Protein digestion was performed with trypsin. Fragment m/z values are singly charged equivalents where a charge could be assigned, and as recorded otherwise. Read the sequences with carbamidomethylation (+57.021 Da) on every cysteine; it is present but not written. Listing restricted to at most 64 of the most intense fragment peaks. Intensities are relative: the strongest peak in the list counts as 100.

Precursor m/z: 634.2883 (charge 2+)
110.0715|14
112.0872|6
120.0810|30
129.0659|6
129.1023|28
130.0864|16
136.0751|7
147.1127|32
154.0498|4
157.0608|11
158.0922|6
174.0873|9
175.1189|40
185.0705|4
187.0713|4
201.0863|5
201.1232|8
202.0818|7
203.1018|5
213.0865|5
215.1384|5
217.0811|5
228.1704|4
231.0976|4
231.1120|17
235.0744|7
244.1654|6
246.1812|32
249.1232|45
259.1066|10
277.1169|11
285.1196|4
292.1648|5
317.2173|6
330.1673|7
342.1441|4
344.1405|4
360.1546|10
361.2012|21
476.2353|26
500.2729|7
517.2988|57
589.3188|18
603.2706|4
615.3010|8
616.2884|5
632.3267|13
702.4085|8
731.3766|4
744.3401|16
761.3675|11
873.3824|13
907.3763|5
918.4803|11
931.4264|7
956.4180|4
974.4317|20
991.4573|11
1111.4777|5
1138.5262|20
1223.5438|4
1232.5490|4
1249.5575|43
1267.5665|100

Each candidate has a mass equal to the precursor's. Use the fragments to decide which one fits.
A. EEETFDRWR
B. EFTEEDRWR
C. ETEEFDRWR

B fits best. b and y ions matched: 6 for A, 9 for B and 7 for C.

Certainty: 0.99
Peak identities:
prec: 1267.5665
y3: 517.2988
a2: 249.1232
y1: 175.1189
F immonium: 120.0810
y2: 361.2012
y7-NH3: 974.4317
y8: 1138.5262
y5-NH3: 744.3401
y4: 632.3267
y6-NH3: 873.3824
y7: 991.4573
y5: 761.3675
b2: 277.1169
b3-H2O: 360.1546
b2-H2O: 259.1066
y4-NH3: 615.3010
y3-NH3: 500.2729
y1-NH3: 158.0922
R-NH3 immonium: 112.0872
b7: 907.3763
int TE-CO: 203.1018
int TE-H2O: 213.0865
int TE: 231.0976